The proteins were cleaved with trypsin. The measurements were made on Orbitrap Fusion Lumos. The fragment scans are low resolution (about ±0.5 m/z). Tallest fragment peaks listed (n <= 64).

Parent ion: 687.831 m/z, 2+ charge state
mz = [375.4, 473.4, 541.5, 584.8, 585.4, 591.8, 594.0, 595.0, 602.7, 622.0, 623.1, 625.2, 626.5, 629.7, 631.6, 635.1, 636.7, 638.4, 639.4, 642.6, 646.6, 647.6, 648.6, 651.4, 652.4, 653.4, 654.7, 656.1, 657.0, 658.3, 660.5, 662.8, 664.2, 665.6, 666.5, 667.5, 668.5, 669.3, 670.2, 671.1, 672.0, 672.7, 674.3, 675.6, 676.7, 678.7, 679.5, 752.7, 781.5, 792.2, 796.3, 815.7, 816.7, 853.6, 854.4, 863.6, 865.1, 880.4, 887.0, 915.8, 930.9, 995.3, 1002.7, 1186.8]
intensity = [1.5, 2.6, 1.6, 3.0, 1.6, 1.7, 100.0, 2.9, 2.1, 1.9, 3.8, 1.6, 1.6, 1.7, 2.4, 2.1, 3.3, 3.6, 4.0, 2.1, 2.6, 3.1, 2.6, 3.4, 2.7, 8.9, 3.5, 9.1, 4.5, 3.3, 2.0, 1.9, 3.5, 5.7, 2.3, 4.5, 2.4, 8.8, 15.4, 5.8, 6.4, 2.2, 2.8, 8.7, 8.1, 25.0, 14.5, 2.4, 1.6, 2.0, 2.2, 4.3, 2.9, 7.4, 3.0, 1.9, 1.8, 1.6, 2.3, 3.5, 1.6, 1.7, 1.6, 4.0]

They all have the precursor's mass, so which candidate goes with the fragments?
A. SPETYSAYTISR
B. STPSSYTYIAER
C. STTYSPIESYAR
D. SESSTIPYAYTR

Which one? B, STPSSYTYIAER. Matching the b and y ions to the spectrum gives 3 for A, 9 for B, 3 for C and 1 for D.

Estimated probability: 95%
Fragment ions: [(375.4, "y3"), (651.4, "y5"), (1186.8, "y10"), (594.0, "y10^2+"), (678.7, "parent-H2O^2+")]